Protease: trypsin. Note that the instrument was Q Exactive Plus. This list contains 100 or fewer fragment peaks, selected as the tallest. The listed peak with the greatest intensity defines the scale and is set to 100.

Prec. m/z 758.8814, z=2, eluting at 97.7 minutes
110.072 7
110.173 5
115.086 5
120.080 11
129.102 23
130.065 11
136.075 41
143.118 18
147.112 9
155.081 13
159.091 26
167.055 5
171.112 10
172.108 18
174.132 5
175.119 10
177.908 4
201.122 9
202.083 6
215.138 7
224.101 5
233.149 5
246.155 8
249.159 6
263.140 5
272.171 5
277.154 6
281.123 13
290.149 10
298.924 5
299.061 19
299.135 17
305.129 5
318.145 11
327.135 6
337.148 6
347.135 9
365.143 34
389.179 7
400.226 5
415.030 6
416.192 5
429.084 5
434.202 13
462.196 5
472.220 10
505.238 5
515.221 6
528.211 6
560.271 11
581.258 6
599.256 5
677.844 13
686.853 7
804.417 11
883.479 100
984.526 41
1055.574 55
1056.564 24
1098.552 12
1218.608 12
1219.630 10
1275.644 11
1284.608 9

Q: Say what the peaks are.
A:
136.075  imm Y
155.081  internal GP
175.119  y1
224.101  b3-H2O
272.171  y2
281.123  b4-H2O
299.135  b4
318.145  internal PGY
389.179  internal PGYA
400.226  y4
434.202  a5
462.196  b5
515.221  b6-H2O
677.844  y14-H2O^2
686.853  y14^2
883.479  y9
984.526  y10
1055.574  y11
1275.644  y13

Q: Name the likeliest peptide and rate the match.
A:
#1 SGPGYATPLAAMAGPR, very strong

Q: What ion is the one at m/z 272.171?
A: That peak, m/z 272.171, is y2: the last 2 residues (PR), charge 1+.

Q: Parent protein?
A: Selenium-binding protein 2 (SBP2, Q93WN0), residues 22 to 37 (shared; other genes: 1).